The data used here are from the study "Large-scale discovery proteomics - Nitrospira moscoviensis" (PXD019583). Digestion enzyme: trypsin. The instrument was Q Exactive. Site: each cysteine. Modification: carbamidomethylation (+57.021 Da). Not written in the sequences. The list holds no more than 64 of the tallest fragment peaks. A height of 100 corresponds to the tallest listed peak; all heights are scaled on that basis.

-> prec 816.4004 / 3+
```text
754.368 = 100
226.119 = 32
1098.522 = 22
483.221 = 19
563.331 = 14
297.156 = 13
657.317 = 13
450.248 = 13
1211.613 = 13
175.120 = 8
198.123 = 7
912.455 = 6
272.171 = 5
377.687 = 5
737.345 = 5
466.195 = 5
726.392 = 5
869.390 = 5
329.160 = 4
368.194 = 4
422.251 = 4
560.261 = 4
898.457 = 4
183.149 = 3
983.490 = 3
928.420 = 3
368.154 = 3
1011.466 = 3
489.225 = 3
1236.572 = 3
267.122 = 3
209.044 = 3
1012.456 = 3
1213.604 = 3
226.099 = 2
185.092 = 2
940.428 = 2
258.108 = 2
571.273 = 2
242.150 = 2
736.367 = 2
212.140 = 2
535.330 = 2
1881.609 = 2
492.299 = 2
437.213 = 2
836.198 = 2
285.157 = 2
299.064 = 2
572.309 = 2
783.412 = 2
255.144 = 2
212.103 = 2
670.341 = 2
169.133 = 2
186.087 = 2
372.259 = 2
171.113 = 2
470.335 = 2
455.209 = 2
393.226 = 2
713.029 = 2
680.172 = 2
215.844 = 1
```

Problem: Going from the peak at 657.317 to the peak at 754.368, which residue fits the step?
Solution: The distance between the peaks is 97.051, which fits the residue mass of proline (P), 97.053.

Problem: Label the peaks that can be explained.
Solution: b2 (171.113), y1 (175.120), int PQ-CO (198.123), int PQ (226.119), b3 (242.150), y2-NH3 (255.144), int GEA (258.108), y2 (272.171), int PQA (297.156), y6 2+ (329.160), int PQAA (368.194), y7 2+ (377.687), int AAHI (393.226), a5 (422.251), b5 (450.248), int PQAAD (483.221), y4 (489.225), y5 (560.261), b6 (563.331), y6 (657.317), b7 (726.392), y7-NH3 (737.345), y7 (754.368), b8 (783.412), y8 (869.390), b9 (912.455), y9 (940.428), b10 (983.490), y10 (1011.466), b11 (1098.522), b12 (1211.613), y12 (1236.572)

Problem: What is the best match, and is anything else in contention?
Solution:
1) AVAAHIYGEADLPQAADPPAGCPR	99%

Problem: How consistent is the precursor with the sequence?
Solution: Calculated m/z: 816.3973; error: +3.8 ppm.

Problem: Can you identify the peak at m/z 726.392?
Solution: m/z: 726.392 | Ion: b7 | Description: the first 7 residues (AVAAHIY), charge 1+